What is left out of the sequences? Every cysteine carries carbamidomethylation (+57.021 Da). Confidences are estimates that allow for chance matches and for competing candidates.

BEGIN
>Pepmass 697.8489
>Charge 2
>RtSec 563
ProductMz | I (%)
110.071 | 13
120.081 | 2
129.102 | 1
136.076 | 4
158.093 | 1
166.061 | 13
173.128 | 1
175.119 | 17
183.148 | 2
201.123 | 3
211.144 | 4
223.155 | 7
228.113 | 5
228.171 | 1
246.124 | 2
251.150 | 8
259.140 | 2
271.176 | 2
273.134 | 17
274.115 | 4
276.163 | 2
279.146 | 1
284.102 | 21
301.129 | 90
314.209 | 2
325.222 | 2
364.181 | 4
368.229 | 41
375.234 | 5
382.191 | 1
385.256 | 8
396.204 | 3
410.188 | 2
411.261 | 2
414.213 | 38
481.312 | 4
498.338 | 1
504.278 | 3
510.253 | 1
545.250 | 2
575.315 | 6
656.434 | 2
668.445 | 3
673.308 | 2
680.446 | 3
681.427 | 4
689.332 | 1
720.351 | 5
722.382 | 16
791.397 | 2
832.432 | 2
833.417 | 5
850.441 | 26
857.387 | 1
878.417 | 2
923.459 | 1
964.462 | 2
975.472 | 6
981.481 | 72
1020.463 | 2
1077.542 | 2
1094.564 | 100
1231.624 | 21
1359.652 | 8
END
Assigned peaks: 175.119 [y1 +R], 276.163 [y2 +T], 375.234 [y3 +V], 504.278 [y4 +E], 575.315 [y5 +A], 722.382 [y6 +F], 850.441 [y7 +Q], 981.481 [y8 +M], 1094.564 [y9 +L], 1231.624 [y10 +H], 301.129 [b2 +YH], 414.213 [b3 +L], 545.250 [b4 +M], 673.308 [b5 +Q], 1020.463 [b8 +FAE], 158.093 [y1-NH3], 259.140 [y2-NH3], 832.432 [y7-H2O], 833.417 [y7-NH3], 964.462 [y8-NH3], 1077.542 [y9-NH3], 396.204 [b3-H2O], 273.134 [a2], 689.332 [parent-NH3++], 173.128 [int VT-CO], 201.123 [int VT], 223.155 [int HL-CO], 251.150 [int HL], 382.191 [int HLM], 510.253 [int HLMQ], 110.071 [Imm-H], 120.081 [Imm-F], 136.076 [Imm-Y]
Best candidate: YHLMQFAEVTR
Probability: 0.99
Other contenders: -
Modifications: none
Theoretical neutral mass: 1393.6813 Da
Precursor mass error: +1.4 ppm
Explained intensity: 75%
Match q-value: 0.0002
Observed mass: 1393.683 Da
Stretches of unproven order: none

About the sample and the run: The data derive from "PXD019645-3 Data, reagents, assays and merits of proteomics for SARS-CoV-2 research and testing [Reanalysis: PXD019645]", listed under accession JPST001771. The digestion used trypsin. Spectrometer: Orbitrap Fusion Lumos.